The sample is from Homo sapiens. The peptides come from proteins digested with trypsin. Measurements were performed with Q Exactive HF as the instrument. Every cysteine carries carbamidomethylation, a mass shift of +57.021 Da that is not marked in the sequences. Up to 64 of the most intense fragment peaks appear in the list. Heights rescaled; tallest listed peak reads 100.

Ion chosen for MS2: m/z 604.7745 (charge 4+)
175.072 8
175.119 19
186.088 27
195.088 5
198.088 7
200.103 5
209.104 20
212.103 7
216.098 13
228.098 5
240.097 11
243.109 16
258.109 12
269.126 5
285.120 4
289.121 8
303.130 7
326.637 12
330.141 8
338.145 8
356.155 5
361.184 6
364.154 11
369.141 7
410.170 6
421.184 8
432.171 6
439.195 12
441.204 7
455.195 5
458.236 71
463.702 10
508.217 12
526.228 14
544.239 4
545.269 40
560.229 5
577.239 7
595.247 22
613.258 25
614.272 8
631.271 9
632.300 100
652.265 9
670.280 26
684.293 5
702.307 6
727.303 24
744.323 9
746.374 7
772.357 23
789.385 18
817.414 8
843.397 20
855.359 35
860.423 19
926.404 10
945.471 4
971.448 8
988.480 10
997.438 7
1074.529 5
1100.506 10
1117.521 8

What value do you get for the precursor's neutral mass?
It is 2415.069 Da, since (m/z − 1.00728) × 4 gives that value.

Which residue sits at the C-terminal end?
R, arginine.

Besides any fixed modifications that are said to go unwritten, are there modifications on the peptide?
Yes, the peptide is modified: citrullination on R18.

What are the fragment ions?
int. SS (175.072), y1 (175.119), int. GQ (186.088), int. SQ-H2O (198.088), int. QA (200.103), b2 (209.104), int. SQ (216.098), int. QE-H2O (240.097), int. GGQ (243.109), int. QE (258.109), int. SSQ-H2O (285.120), int. SSQ (303.130), b7-H2O^2 (326.637), int. SGGQ (330.141), b3 (338.145), y3 (361.184), b8^2 (364.154), b4-H2O (421.184), int. SSQE (432.171), b4 (439.195), y4 (458.236), b10^2 (463.702), b5-H2O (508.217), b5 (526.228), y5 (545.269), b6-H2O (595.247), b6 (613.258), y6 (632.300), b7-H2O (652.265), b7 (670.280), b8 (727.303), y7-NH3 (772.357), y7 (789.385), y8-NH3 (843.397), b9 (855.359), y8 (860.423), b10 (926.404), y9-NH3 (971.448), y9 (988.480), b11 (997.438), y10-NH3 (1100.506), y10 (1117.521)

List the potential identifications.
1. HAETSSGGQAASSQEQAR[+0.9840]SSPGER, 0.90